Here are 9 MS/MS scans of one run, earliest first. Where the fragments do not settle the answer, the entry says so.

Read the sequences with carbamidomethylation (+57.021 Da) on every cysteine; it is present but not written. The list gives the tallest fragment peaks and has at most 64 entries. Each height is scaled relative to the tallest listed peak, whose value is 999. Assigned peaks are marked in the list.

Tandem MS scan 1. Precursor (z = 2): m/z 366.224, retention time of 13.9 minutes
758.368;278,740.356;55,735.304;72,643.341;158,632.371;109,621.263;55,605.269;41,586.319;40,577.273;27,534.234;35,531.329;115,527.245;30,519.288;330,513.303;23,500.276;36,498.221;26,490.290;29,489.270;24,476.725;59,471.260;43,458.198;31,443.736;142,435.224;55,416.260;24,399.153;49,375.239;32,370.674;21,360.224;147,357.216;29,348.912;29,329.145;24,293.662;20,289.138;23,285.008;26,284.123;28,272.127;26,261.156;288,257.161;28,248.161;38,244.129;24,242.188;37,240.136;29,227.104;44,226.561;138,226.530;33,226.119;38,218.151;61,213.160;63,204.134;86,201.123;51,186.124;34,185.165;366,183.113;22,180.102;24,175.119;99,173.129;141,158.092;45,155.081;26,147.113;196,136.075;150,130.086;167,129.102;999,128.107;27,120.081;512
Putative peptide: not identified
Several fragments fit a peptide of similar m/z: VLKDGPEVGGK/3 at m/z 366.88, with 147.11 y1, 204.13 y2, 213.16 b2, 261.16 y3, 360.22 y4, 489.27 y5, 513.30 b5, 586.32 y6, 643.34 y7, 758.37 y8

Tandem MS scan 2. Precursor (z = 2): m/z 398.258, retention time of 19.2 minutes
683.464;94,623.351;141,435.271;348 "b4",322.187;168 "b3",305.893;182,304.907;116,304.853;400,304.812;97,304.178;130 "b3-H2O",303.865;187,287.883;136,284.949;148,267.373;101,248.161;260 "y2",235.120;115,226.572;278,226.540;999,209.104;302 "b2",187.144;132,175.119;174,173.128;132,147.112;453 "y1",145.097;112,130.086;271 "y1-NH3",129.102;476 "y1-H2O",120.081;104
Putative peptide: HALLITK
How sure: moderate, 80%

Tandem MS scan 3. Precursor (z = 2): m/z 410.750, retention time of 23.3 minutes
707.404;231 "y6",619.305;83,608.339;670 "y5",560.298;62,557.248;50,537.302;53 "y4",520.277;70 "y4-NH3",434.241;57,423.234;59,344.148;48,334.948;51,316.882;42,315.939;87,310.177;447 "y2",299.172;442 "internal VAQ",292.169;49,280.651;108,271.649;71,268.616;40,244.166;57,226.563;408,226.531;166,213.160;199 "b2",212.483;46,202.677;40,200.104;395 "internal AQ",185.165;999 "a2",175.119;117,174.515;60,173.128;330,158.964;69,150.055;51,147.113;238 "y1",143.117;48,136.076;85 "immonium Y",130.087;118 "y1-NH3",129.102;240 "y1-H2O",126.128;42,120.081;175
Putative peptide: LVAQVYK
How sure: high, 90%
Explained intensity: 63% | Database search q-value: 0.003

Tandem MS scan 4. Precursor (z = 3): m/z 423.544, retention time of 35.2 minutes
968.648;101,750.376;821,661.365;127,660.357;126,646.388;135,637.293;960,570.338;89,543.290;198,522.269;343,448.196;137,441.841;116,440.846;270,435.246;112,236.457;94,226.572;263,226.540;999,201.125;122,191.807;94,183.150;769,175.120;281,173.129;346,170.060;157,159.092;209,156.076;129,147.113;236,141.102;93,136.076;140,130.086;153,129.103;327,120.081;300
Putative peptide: unassigned

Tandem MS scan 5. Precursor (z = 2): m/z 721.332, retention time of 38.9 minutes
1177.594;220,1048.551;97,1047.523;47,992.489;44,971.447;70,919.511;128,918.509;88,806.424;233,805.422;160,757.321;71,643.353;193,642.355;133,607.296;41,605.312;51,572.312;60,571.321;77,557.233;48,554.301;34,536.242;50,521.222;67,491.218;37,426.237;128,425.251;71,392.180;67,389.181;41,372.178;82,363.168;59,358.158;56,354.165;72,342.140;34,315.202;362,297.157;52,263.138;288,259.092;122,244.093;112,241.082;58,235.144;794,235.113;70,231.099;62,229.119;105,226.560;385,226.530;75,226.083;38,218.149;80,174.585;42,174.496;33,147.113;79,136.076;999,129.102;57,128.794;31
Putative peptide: unidentified
Several fragments fit a peptide of similar m/z: YVEELYAQQPAK/2 at m/z 719.86, with 147.11 y1, 218.15 y2, 263.14 b2, 315.20 y3, 392.18 b3, 521.22 b4, 571.32 y5, 642.36 y6, 805.42 y7, 918.51 y8

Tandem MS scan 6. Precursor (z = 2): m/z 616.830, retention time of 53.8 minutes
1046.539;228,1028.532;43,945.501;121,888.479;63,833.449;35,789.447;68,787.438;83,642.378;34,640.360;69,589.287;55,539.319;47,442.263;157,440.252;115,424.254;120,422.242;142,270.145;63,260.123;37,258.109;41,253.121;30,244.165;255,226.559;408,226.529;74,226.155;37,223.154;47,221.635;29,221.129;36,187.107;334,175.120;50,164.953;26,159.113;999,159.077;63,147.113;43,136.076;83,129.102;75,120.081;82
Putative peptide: no confident match

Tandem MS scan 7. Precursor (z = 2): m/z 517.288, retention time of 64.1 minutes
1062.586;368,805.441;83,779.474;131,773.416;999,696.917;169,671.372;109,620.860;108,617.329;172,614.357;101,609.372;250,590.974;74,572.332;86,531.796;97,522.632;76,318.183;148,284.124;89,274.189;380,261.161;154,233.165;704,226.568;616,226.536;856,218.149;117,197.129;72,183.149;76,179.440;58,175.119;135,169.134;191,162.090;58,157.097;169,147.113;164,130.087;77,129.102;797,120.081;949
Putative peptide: unassigned

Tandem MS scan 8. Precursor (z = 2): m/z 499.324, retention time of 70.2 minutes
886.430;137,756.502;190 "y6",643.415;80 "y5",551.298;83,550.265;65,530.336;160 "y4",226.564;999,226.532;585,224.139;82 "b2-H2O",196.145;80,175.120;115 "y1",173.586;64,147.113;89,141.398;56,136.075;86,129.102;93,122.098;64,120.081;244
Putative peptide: QLLILIER
How sure: high, 95%
Explained intensity: 19% | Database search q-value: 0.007

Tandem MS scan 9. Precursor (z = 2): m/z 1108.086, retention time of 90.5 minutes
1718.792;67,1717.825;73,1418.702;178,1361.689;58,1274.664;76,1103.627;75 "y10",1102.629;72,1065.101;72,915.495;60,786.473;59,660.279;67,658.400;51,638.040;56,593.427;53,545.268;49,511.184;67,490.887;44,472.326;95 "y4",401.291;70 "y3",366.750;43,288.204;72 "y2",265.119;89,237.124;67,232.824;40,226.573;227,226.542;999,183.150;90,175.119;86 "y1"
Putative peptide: [Acetyl]-ASPDLLPYNVSLTDQSAIIR
How sure: moderate, 80%
Other contenders: IHNAYMMAAAWRIIGDLLR, very low, 5%
Different peptides fit this precursor.

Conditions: The sample material stems from Fomitopsis pinicola. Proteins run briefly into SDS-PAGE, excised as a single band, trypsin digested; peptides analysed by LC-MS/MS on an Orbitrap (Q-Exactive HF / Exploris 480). Proteolysis: trypsin. The peptides were measured on Orbitrap Exploris 480.